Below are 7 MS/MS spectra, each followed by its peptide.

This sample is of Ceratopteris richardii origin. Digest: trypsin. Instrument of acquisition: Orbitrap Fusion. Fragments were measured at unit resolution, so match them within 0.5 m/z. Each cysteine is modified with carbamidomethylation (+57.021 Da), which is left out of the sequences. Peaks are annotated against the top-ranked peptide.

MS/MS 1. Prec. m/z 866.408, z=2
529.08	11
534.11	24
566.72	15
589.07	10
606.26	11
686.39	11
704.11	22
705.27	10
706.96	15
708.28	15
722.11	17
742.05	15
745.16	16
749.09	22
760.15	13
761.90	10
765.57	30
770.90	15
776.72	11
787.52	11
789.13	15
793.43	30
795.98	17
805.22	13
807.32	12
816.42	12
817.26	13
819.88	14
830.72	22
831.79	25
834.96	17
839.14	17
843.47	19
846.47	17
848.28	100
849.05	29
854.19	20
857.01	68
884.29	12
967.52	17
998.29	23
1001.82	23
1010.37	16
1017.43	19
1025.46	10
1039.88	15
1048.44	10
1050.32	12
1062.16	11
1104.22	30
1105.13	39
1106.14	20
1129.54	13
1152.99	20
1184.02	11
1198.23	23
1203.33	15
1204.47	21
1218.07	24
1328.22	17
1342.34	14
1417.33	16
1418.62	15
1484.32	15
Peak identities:
b(5)+ 529.08
y(5)+ 534.11
y(7)+ 704.11
y(7)+ iso1 705.27
prec-H2O++ 857.01
y(11)+ 1104.22
b(12)+ 1198.23
y(12)+ 1203.33
y(14)+ 1417.33
Peptide call: NAEDVVGDEVGLSDANK
ID confidence: good, 90%
Also possible: none
Formula: C70H114N20O31
Cleavages seen: 5 of 16
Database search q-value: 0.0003
Measured neutral mass: 1730.801 Da

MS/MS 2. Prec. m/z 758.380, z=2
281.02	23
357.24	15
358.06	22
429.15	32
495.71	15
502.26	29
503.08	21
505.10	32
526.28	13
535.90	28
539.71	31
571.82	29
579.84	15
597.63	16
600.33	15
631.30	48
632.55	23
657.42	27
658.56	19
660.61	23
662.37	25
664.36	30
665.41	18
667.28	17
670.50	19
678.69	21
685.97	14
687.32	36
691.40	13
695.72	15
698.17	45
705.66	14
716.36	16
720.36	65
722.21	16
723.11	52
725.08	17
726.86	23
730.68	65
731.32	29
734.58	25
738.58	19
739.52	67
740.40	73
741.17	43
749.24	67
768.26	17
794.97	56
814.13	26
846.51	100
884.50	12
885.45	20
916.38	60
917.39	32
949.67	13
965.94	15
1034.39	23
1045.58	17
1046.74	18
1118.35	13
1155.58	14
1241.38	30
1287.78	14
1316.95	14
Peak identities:
b(3)+ 358.06
y(5)+ 502.26
y(11)++ 579.84
b(5)+ 600.33
y(6)+ 631.30
a(6)+ 687.32
y(7)+ 730.68
prec-H2O++ 749.24
b(7)-H2O+ 768.26
b(8)+ 885.45
y(9)+ 916.38
y(9)+ iso1 917.39
y(10)+ 1045.58
b(11)+ 1241.38
y(12)+ 1287.78
Peptide call: EVELEDAVENIGAK
ID confidence: firm, 99%
Also possible: none
Formula: C64H106N16O26
Cleavages seen: 8 of 13
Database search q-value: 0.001
Measured neutral mass: 1514.745 Da

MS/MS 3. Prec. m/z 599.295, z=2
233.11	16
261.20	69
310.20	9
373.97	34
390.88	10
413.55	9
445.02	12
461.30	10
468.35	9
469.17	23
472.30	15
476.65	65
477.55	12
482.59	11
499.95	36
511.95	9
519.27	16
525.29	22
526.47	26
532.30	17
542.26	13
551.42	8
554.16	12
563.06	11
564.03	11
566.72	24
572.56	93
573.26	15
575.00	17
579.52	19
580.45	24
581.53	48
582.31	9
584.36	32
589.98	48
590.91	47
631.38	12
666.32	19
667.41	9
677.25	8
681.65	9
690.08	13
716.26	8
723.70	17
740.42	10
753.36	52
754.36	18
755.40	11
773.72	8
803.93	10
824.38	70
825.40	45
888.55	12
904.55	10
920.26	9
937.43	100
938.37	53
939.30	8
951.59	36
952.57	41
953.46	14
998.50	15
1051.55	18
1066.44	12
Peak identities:
a(2)+ 233.11
b(2)+ 261.20
y(2)+ 310.20
b(5)+ 532.30
y(4)+ 551.42
prec-H2O++ 589.98
y(5)+ 666.32
y(5)+ iso1 667.41
y(6)+ 753.36
y(6)+ iso1 754.36
y(7)+ 824.38
y(7)+ iso1 825.40
y(8)+ 937.43
y(8)+ iso1 938.37
b(9)+ 1051.55
y(9)+ 1066.44
Peptide call: MEIASDQLYK
ID confidence: firm, 99%
Also possible: none
Formula: C52H84N12O18S
Cleavages seen: 8 of 9
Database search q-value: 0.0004
Measured neutral mass: 1196.575 Da

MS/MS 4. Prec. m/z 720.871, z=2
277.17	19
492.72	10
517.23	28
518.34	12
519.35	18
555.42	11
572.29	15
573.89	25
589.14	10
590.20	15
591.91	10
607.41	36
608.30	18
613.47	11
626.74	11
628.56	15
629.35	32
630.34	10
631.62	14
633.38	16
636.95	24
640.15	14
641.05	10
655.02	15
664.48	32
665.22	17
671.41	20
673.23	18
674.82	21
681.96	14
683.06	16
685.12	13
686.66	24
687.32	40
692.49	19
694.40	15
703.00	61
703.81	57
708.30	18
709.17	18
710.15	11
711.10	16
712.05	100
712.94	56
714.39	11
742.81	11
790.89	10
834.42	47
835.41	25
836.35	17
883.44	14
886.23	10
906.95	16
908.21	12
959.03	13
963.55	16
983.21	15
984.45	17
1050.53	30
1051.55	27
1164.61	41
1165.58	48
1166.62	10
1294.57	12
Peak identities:
b(2)+ 277.17
y(5)+ 517.23
y(5)+ iso1 518.34
b(5)-H2O+ 589.14
b(5)-NH3+ 590.20
b(5)+ 607.41
b(5)+ iso1 608.30
y(12)++ or b(6)+ 664.48
prec-H2O++ 712.05
y(8)+ 834.42
y(8)+ iso1 835.41
y(9)+ 963.55
y(10)+ 1050.53
y(11)+ 1164.61
b(12)+ 1294.57
Peptide call: IYNSEGFLGEALK
ID confidence: firm, 99%
Also possible: none
Formula: C66H101N15O21
Cleavages seen: 6 of 12
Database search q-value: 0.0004
Measured neutral mass: 1439.727 Da

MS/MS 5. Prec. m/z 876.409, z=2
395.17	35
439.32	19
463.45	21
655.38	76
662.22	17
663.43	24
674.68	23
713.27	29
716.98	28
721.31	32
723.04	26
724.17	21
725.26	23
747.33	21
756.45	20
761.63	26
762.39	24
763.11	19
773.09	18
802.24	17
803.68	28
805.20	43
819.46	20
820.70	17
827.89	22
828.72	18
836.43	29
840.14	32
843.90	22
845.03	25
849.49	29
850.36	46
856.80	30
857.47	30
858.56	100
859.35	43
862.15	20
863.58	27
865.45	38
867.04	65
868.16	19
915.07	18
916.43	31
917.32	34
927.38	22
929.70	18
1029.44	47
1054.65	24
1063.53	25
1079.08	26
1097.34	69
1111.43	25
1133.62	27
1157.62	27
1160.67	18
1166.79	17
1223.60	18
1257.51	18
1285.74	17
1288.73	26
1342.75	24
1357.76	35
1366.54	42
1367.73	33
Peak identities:
y(3)+ 395.17
a(4)+ 439.32
y(5)+ 655.38
y(11)++ 716.98
y(6)+ 802.24
b(7)-NH3+ 819.46
b(7)+ 836.43
prec-H2O++ 867.04
y(7)+ 916.43
y(8)+ 1029.44
b(9)+ 1097.34
y(9)+ 1157.62
y(10)+ 1285.74
b(11)+ 1357.76
Peptide call: GFDFQQINM[Oxidation]PYTFK
ID confidence: firm, 99%
Also possible: none
Formula: C82H114N18O23S
Cleavages seen: 8 of 13
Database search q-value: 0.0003
Measured neutral mass: 1750.803 Da

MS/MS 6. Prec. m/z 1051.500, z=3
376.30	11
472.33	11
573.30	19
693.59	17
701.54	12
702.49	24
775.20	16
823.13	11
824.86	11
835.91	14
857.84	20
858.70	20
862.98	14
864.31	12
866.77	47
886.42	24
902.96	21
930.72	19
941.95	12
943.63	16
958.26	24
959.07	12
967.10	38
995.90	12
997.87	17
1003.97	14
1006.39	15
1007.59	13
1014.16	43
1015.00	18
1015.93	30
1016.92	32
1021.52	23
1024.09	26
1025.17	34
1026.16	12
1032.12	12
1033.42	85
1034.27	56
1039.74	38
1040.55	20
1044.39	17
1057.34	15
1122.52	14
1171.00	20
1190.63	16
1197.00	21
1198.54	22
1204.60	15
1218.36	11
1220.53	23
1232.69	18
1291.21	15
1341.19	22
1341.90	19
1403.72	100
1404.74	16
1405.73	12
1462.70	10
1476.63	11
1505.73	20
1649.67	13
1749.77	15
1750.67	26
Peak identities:
y(4)+ 472.33
y(5)+ 573.30
y(6)+ 701.54
y(12)++ 702.49
b(15)++ 824.86
b(16)-H2O++ 866.77
y(16)++ 902.96
y(8)+ 943.63
b(9)+ or y(17)-H2O++ 958.26
y(17)++ 967.10
y(18)++ 1016.92
b(19)++ 1024.09
y(21)++ 1197.00
b(11)+ 1220.53
b(24)++ 1341.19
y(12)+ 1403.72
y(12)+ iso1 1404.74
y(26)++ 1462.70
b(13)+ 1476.63
b(16)+ 1749.77
Peptide call: LDQSDNSPTYVQQATTPAEYEIQTPEVK
ID confidence: good, 90%
Also possible: none
Formula: C136H210N34O52
Cleavages seen: 13 of 27
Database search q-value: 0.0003
Measured neutral mass: 3151.478 Da

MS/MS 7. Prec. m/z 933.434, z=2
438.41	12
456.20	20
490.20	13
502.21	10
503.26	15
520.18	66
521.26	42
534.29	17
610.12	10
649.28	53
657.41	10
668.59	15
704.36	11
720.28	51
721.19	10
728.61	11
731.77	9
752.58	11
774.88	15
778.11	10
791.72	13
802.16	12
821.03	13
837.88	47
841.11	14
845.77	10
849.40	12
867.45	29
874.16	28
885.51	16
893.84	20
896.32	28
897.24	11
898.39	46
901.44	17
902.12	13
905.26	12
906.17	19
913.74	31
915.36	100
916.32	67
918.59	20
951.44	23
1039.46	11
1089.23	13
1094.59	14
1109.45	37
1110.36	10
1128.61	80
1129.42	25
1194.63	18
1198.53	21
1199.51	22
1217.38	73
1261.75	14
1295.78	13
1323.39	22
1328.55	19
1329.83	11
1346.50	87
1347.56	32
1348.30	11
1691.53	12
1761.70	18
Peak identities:
y(4)-H2O+ 502.21
y(4)-NH3+ 503.26
y(4)+ 520.18
y(5)+ 649.28
y(6)+ 720.28
y(6)+ iso1 721.19
y(14)++ 821.03
y(7)+ 849.40
b(8)-H2O+ 898.39
y(10)+ 1198.53
b(11)-H2O+ 1199.51
b(11)+ 1217.38
b(12)-H2O+ 1328.55
b(12)+ 1346.50
b(12)+ iso1 1347.56
Peptide call: [Gln->pyro-Glu]-QNSLLETFTEAEPM[Oxidation]RT
ID confidence: firm, 99%
Also possible: none
Formula: C79H124N20O30S
Cleavages seen: 6 of 15
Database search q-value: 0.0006
Measured neutral mass: 1864.853 Da